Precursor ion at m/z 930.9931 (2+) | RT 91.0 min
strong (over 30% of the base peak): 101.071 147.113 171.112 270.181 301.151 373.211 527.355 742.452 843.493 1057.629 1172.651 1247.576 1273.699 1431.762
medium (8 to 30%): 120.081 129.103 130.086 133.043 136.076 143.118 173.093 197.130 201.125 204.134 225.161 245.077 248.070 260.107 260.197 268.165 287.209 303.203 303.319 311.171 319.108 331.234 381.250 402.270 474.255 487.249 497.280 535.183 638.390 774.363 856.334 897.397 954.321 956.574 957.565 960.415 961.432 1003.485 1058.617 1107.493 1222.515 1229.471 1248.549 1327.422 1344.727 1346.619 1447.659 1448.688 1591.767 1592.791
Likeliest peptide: GLVC(+57.02)SATDTLTSQPVAIK
Posterior probability: 0.99
Modifications: carbamidomethylation on C4
Calculated mass: 1859.9663 Da
Intensity explained: 55%
Backbone bonds with an ion: 14 of 17
Order not shown by the fragments: G1-L2, S12-Q13, P14-V15
Peak annotations:
- y1+, 147.113
- y2+, 260.197
- y3+, 331.234
- y5+, 527.355
- y7+, 742.452
- y8+, 843.493
- y9+, 956.574
- y10+, 1057.629
- y11+, 1172.651
- y12+, 1273.699
- y13+, 1344.727
- y14+, 1431.762
- b2+, 171.112
- b3+, 270.181
- y1-H2O+, 129.103
- y1-NH3+, 130.086
- y6-NH3+, 638.390
- a2+, 143.118
- int. AT, 173.093
- int. PV, 197.130
- int. C(+57.02)S, 248.070
- int. VC(+57.02), 260.107
- int. PVA, 268.165
- int. C(+57.02)SA, 319.108
- int. PVAI, 381.250
- immonium Q, 101.071
- immonium C(cam), 133.043

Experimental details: Digest: trypsin. The peptide ions were fragmented by HCD.